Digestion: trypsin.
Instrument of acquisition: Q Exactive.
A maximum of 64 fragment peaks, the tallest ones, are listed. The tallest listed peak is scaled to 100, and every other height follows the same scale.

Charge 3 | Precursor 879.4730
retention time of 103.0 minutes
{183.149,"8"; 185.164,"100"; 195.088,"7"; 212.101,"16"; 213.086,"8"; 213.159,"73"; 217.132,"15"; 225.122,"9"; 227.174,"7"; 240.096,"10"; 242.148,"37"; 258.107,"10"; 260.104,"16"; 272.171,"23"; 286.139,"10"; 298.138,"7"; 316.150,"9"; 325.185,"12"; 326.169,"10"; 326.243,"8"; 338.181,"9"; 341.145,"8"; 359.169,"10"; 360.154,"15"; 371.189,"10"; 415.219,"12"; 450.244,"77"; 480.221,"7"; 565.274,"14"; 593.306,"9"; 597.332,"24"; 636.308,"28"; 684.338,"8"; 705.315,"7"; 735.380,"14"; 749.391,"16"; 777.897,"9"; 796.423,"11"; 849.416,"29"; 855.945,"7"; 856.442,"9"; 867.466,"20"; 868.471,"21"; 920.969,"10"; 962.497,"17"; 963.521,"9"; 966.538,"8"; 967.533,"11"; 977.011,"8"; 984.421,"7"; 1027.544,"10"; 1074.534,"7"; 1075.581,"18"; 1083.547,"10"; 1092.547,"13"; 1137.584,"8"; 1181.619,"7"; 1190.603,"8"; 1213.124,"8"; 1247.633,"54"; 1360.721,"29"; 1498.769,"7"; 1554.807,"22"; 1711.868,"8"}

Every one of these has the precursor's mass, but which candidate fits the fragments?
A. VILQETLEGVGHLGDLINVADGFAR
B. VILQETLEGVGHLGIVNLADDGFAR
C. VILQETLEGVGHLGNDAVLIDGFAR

VILQETLEGVGHLGDLINVADGFAR (A).

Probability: 0.99
Labelled peaks: 185.164 (a2) | 195.088 (GH internal) | 213.159 (b2) | 227.174 (IL internal) | 240.096 (QE-H2O internal) | 242.148 (LQ internal) | 258.107 (QE internal) | 286.139 (EGV internal) | 326.243 (b3) | 371.189 (LQE internal) | 450.244 (y4) | 565.274 (y5) | 636.308 (y6) | 735.380 (y7) | 749.391 (y14(2+)) | 777.897 (y15(2+)) | 849.416 (y8) | 855.945 (y17(2+)) | 856.442 (y17(2+)+i) | 962.497 (y9) | 977.011 (y19(2+)) | 1027.544 (y20(2+)) | 1075.581 (y10) | 1083.547 (y21-NH3(2+)) | 1190.603 (y11) | 1247.633 (y12) | 1360.721 (y13) | 1554.807 (y15)